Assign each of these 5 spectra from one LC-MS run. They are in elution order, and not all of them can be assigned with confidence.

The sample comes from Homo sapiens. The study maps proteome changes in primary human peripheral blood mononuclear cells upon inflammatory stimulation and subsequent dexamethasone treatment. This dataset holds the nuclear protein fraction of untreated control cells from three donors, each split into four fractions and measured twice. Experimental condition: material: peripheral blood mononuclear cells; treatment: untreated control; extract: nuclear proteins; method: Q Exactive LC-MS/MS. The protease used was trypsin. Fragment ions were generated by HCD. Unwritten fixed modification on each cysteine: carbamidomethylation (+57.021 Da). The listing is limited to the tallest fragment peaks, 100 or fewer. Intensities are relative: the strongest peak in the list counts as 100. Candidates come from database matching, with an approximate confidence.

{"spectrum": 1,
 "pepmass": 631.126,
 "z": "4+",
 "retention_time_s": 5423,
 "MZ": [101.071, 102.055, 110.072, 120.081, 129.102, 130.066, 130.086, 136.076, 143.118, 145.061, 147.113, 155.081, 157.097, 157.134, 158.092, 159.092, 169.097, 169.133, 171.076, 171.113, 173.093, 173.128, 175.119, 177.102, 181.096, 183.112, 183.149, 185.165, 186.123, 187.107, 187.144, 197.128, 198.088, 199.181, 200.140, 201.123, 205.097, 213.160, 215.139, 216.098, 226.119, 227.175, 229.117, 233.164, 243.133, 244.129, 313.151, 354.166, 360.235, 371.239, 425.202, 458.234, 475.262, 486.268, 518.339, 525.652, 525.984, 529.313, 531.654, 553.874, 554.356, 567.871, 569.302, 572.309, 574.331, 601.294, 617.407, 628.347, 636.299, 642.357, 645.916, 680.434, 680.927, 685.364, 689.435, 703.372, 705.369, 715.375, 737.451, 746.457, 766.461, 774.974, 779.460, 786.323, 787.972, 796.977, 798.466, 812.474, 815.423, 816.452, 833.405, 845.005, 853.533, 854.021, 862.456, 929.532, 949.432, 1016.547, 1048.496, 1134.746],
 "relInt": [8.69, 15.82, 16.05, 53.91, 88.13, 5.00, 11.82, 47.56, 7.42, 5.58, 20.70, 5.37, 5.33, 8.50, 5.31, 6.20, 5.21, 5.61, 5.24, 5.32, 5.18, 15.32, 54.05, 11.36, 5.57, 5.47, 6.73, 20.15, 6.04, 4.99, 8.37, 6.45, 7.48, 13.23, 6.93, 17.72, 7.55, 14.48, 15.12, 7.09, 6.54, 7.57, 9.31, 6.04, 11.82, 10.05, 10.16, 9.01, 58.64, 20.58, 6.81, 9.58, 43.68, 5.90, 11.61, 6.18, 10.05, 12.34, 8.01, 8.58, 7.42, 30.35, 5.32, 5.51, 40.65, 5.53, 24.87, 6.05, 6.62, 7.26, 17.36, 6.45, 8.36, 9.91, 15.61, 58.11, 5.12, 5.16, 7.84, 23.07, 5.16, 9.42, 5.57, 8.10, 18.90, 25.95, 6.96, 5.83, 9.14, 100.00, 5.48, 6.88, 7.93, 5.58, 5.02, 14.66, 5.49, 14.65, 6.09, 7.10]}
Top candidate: KIKDRLPLAVVGSNTIIEVN[Deamidated]GKR - 99%
Theoretical neutral mass: 2520.4752 Da | From protein: Septin-7 (SEPTIN7, Q16181) | Order not fixed by the main ion series: I2-A9, G21-K22
Marked peaks:
m/z 175.119: y_1
m/z 360.235: y_3
m/z 475.262: y_4
m/z 159.092: y_4^3
m/z 574.331: y_5
m/z 703.372: y_6
m/z 816.452: y_7
m/z 798.466: y_22^3
m/z 518.339: b_9^2
m/z 567.871: b_10^2
m/z 617.407: b_11^2
m/z 645.916: b_12^2
m/z 689.435: b_13^2
m/z 746.457: b_14^2
m/z 796.977: b_15^2
m/z 531.654: b_15^3
m/z 158.092: y_1-NH3
m/z 458.234: y_4-NH3
m/z 685.364: y_6-H2O
m/z 737.451: b_14-H2O^2
m/z 787.972: b_15-H2O^2
m/z 845.005: b_16-NH3^2
m/z 129.102: internal-VG-CO
m/z 143.118: internal-AV-CO
m/z 145.061: internal-GS
m/z 157.097: internal-VG
m/z 171.113: internal-AV
m/z 186.123: internal-GK
m/z 187.144: internal-TI-CO
m/z 197.128: internal-TI-H2O
m/z 198.088: internal-NT-H2O
m/z 199.181: internal-II-CO
m/z 201.123: internal-EV-CO
m/z 215.139: internal-TI
m/z 216.098: internal-NT
m/z 227.175: internal-II
m/z 229.117: internal-EV
m/z 243.133: internal-IE
m/z 244.129: internal-KD
m/z 102.055: imm E

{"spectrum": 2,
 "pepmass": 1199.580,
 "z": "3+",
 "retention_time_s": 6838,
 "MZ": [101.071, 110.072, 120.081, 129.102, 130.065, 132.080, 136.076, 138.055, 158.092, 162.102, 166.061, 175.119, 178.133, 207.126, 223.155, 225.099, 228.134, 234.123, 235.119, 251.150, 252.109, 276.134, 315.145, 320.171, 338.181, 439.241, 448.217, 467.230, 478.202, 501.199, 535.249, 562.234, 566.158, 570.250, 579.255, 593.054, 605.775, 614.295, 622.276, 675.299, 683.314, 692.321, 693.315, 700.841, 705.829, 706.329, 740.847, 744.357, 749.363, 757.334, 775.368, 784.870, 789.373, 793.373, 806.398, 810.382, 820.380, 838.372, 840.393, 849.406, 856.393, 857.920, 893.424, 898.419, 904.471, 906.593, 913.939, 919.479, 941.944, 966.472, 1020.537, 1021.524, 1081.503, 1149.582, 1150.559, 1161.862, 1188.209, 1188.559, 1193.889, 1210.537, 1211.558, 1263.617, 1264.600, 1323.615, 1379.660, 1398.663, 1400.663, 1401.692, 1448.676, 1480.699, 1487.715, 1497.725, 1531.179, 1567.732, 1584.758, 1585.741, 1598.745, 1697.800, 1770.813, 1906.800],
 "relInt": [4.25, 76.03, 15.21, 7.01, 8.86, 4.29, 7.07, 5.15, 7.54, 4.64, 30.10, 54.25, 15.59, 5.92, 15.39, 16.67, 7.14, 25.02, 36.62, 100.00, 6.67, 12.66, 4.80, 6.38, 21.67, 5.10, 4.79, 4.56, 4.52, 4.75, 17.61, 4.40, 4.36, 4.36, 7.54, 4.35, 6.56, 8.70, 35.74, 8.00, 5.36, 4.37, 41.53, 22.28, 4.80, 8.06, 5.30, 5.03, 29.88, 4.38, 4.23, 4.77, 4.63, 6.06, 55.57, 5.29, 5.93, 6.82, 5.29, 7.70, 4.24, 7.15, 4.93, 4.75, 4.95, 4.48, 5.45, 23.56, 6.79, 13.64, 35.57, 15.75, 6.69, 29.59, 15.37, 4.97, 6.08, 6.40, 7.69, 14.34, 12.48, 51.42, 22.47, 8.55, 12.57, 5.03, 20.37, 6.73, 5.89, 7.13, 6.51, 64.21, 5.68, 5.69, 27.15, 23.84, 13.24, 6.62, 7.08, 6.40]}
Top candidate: LHSFESHKDEIFQVQWSPHNETILASSGTDR as its M+1 isotope - 90%
Theoretical neutral mass: 3594.7128 Da | From protein: Histone-binding protein RBBP4 (RBBP4, Q09028) | Order not fixed by the main ion series: L1-H2, F4-E5, S6-H7, F12-Q13, G28-D30
Marked peaks:
m/z 175.119: y_1
m/z 448.217: y_4
m/z 535.249: y_5
m/z 622.276: y_6
m/z 693.315: y_7
m/z 806.398: y_8
m/z 919.479: y_9
m/z 1020.537: y_10
m/z 1149.582: y_11
m/z 1263.617: y_12
m/z 1400.663: y_13
m/z 700.841: y_13^2
m/z 1497.725: y_14
m/z 749.363: y_14^2
m/z 1584.758: y_15
m/z 1770.813: y_16
m/z 1379.660: y_24^2
m/z 251.150: b_2
m/z 338.181: b_3
m/z 614.295: b_5
m/z 838.372: b_7
m/z 966.472: b_8
m/z 1081.503: b_9
m/z 1210.537: b_10
m/z 605.775: b_10^2
m/z 1323.615: b_11
m/z 1598.745: b_13
m/z 1697.800: b_14
m/z 849.406: b_14^2
m/z 1487.715: b_25^2
m/z 158.092: y_1-NH3
m/z 675.299: y_7-H2O
m/z 789.373: y_8-NH3
m/z 692.321: y_13-NH3^2
m/z 1480.699: y_14-NH3
m/z 740.847: y_14-NH3^2
m/z 1567.732: y_15-NH3
m/z 320.171: b_3-H2O
m/z 234.123: b_4-H2O^2
m/z 683.314: b_6-H2O
m/z 820.380: b_7-H2O
m/z 223.155: a_2
m/z 810.382: a_7
m/z 225.099: internal-HS
m/z 228.134: internal-QV
m/z 235.119: internal-PH
m/z 252.109: internal-HN
m/z 276.134: internal-FQ
m/z 315.145: internal-QW
m/z 478.202: internal-PHNE
m/z 101.071: imm Q
m/z 110.072: imm H
m/z 120.081: imm F

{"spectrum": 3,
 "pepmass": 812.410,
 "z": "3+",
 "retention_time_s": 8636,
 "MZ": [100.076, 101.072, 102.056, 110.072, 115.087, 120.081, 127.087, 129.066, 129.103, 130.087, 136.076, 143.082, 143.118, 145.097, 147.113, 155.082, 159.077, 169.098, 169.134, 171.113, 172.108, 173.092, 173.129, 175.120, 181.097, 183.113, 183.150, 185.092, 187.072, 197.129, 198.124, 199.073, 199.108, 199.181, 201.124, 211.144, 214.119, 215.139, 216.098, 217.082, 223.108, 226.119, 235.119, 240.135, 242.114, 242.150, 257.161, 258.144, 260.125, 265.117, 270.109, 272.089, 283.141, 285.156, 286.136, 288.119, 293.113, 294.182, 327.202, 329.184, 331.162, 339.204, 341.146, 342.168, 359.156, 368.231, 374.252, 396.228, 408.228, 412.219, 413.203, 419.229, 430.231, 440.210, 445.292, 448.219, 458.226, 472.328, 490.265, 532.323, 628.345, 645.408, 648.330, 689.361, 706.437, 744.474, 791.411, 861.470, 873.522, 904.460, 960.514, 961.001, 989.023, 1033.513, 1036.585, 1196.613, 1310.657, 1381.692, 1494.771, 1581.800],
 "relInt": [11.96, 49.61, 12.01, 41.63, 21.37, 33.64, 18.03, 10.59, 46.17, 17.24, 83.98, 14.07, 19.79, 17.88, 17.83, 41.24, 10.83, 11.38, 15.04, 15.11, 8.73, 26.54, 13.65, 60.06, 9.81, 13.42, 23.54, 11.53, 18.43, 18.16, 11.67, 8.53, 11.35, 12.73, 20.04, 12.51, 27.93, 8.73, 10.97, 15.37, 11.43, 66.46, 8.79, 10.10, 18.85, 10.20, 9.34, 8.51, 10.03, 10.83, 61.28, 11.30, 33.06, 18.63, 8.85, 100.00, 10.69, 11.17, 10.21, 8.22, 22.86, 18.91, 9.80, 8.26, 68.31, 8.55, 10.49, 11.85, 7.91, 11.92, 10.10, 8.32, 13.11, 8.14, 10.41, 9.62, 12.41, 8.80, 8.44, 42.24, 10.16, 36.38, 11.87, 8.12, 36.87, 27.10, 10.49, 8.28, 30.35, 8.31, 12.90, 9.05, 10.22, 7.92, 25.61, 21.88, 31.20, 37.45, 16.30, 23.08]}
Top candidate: ATDAVGPQLSLANCYEVLSAAKR as its M+1 isotope - 55%; or ATDAVGPQ[Deamidated]LSLANCYEVLSAAKR - 30%
From protein: Kelch repeat and BTB domain-containing protein 11 (KBTBD11, O94819)
Marked peaks under the best match:
m/z 175.120: y_1
m/z 374.252: y_3
m/z 445.292: y_4
m/z 532.323: y_5
m/z 645.408: y_6
m/z 744.474: y_7
m/z 873.522: y_8
m/z 1036.585: y_9
m/z 1196.613: y_10
m/z 1310.657: y_11
m/z 1381.692: y_12
m/z 1494.771: y_13
m/z 1581.800: y_14
m/z 791.411: y_14^2
m/z 960.514: y_17^2
m/z 989.023: y_18^2
m/z 173.092: b_2
m/z 288.119: b_3
m/z 359.156: b_4
m/z 458.226: b_5
m/z 155.082: b_2-H2O
m/z 270.109: b_3-H2O
m/z 341.146: b_4-H2O
m/z 440.210: b_5-H2O
m/z 145.097: a_2
m/z 260.125: a_3
m/z 331.162: a_4
m/z 430.231: a_5
m/z 115.087: internal-AA-CO
m/z 143.082: internal-AA
m/z 143.118: internal-AV-CO
m/z 159.077: internal-SA
m/z 171.113: internal-AV
m/z 173.129: internal-LS-CO
m/z 183.113: internal-LS-H2O
m/z 187.072: internal-DA
m/z 198.124: internal-PQ-CO
m/z 199.073: internal-TD-H2O
m/z 201.124: internal-LS
m/z 217.082: internal-TD
m/z 226.119: internal-PQ
m/z 242.150: internal-QL
m/z 265.117: internal-YE-CO
m/z 283.141: internal-GPQ
m/z 293.113: internal-YE
m/z 329.184: internal-QLS
m/z 339.204: internal-PQL
m/z 396.228: internal-GPQL
m/z 101.072: imm Q
m/z 102.056: imm E
m/z 136.076: imm Y

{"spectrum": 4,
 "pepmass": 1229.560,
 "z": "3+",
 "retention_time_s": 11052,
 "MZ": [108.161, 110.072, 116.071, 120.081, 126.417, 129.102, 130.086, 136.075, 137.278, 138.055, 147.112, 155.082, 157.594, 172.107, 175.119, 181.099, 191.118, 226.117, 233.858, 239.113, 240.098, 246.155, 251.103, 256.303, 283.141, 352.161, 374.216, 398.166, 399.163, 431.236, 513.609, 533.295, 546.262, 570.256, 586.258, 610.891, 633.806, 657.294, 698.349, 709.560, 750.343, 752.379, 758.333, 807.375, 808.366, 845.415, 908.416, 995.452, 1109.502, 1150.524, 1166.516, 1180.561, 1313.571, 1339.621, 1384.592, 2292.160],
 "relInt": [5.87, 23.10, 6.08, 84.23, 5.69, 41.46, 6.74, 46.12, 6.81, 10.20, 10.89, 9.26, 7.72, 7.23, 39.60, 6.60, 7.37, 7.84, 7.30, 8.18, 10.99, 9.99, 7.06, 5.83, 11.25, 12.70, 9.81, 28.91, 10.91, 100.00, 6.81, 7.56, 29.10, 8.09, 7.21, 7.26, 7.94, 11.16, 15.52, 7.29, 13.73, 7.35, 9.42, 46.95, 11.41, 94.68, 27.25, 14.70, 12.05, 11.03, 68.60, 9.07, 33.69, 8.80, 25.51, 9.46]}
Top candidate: KPGAGDTAFPGTGGFSATFDYQQAFGNSTGGFDGQAR as its M+1 isotope - 90%
Theoretical neutral mass: 3684.6506 Da | From protein: RNA-binding protein 14 (RBM14, Q96PK6) | Order not fixed by the main ion series: K1-A8, P10-A24, G31-F32
Marked peaks:
m/z 175.119: y_1
m/z 246.155: y_2
m/z 374.216: y_3
m/z 431.236: y_4
m/z 546.262: y_5
m/z 750.343: y_7
m/z 807.375: y_8
m/z 908.416: y_9
m/z 995.452: y_10
m/z 1109.502: y_11
m/z 1166.516: y_12
m/z 1313.571: y_13
m/z 657.294: y_13^2
m/z 698.349: b_8
m/z 845.415: b_9
m/z 155.082: internal-PG
m/z 226.117: internal-PGA
m/z 283.141: internal-PGAG
m/z 398.166: internal-PGAGD
m/z 120.081: imm F
m/z 136.075: imm Y

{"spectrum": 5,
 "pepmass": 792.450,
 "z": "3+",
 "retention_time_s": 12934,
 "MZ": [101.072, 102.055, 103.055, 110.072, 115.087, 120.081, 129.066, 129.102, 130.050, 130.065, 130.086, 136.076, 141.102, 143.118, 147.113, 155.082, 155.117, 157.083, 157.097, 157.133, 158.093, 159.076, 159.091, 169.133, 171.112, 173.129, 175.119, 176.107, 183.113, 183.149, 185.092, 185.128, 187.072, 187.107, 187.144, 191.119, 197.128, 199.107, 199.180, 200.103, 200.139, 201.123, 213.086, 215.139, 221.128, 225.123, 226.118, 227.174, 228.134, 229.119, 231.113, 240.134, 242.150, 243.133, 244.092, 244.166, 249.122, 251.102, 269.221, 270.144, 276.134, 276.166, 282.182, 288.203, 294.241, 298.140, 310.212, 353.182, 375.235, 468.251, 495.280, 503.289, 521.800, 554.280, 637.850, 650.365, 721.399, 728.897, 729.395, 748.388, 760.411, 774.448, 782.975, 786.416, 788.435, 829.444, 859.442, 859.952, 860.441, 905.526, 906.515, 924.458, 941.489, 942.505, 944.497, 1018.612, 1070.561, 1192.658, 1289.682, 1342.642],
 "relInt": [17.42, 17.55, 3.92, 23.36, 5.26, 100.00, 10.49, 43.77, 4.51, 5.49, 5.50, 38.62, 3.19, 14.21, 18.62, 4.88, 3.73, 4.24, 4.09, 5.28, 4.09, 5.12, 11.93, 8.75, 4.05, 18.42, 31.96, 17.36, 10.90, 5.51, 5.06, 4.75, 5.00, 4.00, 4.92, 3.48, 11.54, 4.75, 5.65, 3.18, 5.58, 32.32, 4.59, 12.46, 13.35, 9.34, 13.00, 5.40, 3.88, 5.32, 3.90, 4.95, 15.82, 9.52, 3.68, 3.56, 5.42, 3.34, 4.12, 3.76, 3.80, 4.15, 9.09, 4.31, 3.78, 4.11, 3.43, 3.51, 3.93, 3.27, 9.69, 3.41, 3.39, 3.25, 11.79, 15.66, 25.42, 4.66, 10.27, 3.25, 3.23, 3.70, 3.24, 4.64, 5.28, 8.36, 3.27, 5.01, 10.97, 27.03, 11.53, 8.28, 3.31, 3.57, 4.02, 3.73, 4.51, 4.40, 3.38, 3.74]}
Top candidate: LSVGTNEKIQLSSLIAAFQVTR - 99%
Theoretical neutral mass: 2374.3220 Da | From protein: Replication factor C subunit 5 (RFC5, P40937) | Order not fixed by the main ion series: L1-S2, V3-K8, I9-L11, I15-A16
Marked peaks:
m/z 175.119: y_1
m/z 276.166: y_2
m/z 375.235: y_3
m/z 503.289: y_4
m/z 650.365: y_5
m/z 721.399: y_6
m/z 905.526: y_8
m/z 1018.612: y_9
m/z 1192.658: y_11
m/z 201.123: b_2
m/z 829.444: b_8
m/z 158.093: y_1-NH3
m/z 183.113: b_2-H2O
m/z 282.182: b_3-H2O
m/z 173.129: a_2
m/z 101.072: imm Q
m/z 102.055: imm E
m/z 120.081: imm F